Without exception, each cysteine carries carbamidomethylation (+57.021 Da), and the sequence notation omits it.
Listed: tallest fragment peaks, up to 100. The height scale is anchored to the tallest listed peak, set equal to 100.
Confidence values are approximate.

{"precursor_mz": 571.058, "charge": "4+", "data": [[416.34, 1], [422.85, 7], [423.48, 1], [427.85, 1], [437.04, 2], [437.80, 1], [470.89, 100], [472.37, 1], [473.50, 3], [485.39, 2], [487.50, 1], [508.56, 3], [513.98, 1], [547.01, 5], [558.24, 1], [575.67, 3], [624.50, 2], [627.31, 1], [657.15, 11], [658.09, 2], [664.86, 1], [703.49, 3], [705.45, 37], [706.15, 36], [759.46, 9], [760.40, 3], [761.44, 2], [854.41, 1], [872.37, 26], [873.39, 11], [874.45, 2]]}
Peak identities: y6 at 624.50; y9^2+ at 473.50; y10^2+ at 547.01; y11^2+ at 575.67; y12^2+ at 657.15; y13^2+ at 705.45; y13^3+ at 470.89; y14^3+ at 508.56; b7 at 759.46; b8 at 872.37; b8^2+ at 437.04; b9^2+ at 485.39; b7 M+1 at 760.40; b8 M+1 at 873.39
Top hit: SSDLKDLLPYGFAIHHAGLAR, 99%
Molecular formula: C104H161N29O29 | Share of listed intensity explained: 77% | Bond coverage: 7 of 20 | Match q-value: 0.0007 | Species: Oryza sativa

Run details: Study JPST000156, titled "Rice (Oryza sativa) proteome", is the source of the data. This sample is of Oryza sativa origin. Protein digestion was performed with trypsin. Spectrometer: LTQ Orbitrap. Fragment masses are of low resolution, good to about 0.5 m/z.